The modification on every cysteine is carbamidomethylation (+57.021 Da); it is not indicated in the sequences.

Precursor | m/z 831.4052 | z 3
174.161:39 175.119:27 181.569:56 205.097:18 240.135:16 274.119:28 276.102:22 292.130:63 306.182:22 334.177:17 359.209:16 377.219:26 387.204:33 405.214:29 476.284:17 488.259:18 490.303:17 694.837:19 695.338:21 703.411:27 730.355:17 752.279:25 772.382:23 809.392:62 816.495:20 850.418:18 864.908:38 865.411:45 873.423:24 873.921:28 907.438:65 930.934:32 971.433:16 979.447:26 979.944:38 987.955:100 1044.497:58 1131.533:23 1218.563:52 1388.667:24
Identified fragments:
  175.119 y1 +R
  488.259 y4 +AQN
  850.418 y8
  907.438 y9 +G
  1044.497 y10 +H
  1131.533 y11 +S
  1218.563 y12 +S
  1388.667 y14 +GL
  694.837 y14++
  730.355 y15++ +A
  809.392 y17++ +GT
  873.423 y18++ +Q
  930.934 y19++ +D
  987.955 y20++ +N
  205.097 b2 +FG
  292.130 b3 +S
  405.214 b4 +L
  864.908 y18-NH3++
  979.447 y20-NH3++
  274.119 b3-H2O
  387.204 b4-H2O
  377.219 a4
  695.338 y14++ isotope
  865.411 y18-NH3++ isotope
  873.921 y18++ isotope
  979.944 y20-NH3++ isotope
What it could be: {"FGSLINDQGTAGLSSHGGSFAAQNR": "very high, 99%"}
Mods: none | Theoretical neutral mass: 2491.1840 Da | Share of listed intensity explained: 74% | Bonds covered: 16 of 24 | Source protein: Nitrogen permease reactivator protein (NPR1, P22211) | Protein's organism: Saccharomyces cerevisiae

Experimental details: This one is from Saccharomyces cerevisiae. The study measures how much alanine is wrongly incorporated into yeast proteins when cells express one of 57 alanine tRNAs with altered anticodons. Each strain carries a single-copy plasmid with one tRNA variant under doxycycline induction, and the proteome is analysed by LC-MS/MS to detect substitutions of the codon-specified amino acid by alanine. Experimental condition: material: cells; medium: medium lacking leucine and uracil. Proteins were digested with trypsin. Acquired on Orbitrap Eclipse with HCD.